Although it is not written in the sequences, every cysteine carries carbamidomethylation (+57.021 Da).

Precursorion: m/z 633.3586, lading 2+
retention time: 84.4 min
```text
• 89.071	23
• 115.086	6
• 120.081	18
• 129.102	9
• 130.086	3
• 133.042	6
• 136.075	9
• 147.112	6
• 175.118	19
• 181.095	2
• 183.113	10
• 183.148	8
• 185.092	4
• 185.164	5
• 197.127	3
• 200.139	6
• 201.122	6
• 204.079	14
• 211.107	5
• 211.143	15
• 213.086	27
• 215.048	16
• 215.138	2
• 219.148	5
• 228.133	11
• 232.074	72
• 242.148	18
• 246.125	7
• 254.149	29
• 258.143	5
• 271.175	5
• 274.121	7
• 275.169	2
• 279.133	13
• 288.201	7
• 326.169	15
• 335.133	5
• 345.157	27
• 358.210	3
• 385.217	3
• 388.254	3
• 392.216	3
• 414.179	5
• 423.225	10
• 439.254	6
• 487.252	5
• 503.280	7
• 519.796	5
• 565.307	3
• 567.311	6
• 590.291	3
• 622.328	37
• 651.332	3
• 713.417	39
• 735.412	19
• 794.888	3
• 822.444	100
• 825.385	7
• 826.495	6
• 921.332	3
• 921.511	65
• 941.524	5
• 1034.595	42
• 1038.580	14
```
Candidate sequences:
1. INPDIPLDIQK (fairly confident)
PTMs: none; Chemical formula: C57H96N14O18; Cleavages seen: 8 of 10; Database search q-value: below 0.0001; From protein: SH2 domain-containing protein (MEDL_60493, A0A8S3USY5); Location: 491-501; Taxon: Mytilus edulis; Observed mass: 1264.703 Da
Peaks accounted for: y1+ +K = 147.112 | y2+ +Q = 275.169 | y3+ +I = 388.254 | y4+ +D = 503.280 | y6+ +PL = 713.417 | y7+ +I = 826.495 | y8+ +D = 941.524 | y9+ +P = 1038.580 | y9++ = 519.796 | b2+ +IN = 228.133 | y1-H2O+ = 129.102 | y1-NH3+ = 130.086 | y2-NH3+ = 258.143 | b2-NH3+ = 211.107 | a2+ = 200.139

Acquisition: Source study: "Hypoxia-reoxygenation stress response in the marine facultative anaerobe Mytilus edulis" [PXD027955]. The sample originates from Mytilus edulis. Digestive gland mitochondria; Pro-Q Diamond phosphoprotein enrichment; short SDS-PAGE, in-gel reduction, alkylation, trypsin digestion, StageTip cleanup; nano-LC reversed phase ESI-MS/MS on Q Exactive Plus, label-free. Sample conditions: material: digestive gland mitochondria; extract: phosphoprotein enrichment; treatment: normoxic control. Digestion enzyme: trypsin.